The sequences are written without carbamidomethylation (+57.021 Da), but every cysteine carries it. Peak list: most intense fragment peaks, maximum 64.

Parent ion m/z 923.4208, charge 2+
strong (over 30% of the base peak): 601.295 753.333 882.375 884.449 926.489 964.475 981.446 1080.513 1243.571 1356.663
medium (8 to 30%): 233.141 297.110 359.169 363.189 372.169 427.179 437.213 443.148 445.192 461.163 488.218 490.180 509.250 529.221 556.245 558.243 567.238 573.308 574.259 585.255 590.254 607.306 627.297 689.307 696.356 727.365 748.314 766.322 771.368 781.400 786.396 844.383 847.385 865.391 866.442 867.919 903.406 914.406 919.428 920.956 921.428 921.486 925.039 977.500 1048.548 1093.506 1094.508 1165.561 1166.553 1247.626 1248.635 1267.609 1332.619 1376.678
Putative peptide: SAEN(deam)SLYVVEGMQFDR
Estimated confidence: fairly high, 95%
Modified residues: deamidation on N4
Molecular formula: C79H120N20O29S
Calculated monoisotopic mass: 1844.8251 Da
Observed mass: 1844.827 Da
Residues whose order the peaks leave open: S1-A2, E3-S5, G11-Q13, F14-R16
Ions assigned: y3 = 437.213, internal-EN(deam)SL = 445.192, b5 = 490.180, b6-18 = 585.255, b7-18 = 748.314, y6 = 753.333, b7 = 766.322, y14^2+ = 844.383, b8-18 = 847.385, b8 = 865.391, y7 = 882.375, parent-18^2+ = 914.406, y8 = 981.446, y9 = 1080.513, b10 = 1093.506, b10 isotope = 1094.508, y10 = 1243.571, y11 = 1356.663

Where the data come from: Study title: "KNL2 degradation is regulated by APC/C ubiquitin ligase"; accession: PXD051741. Derived from Arabidopsis thaliana. The sample: extract: IgG bead affinity purification, in-gel tryptic digest. Proteolysis: trypsin. Instrument | maXis.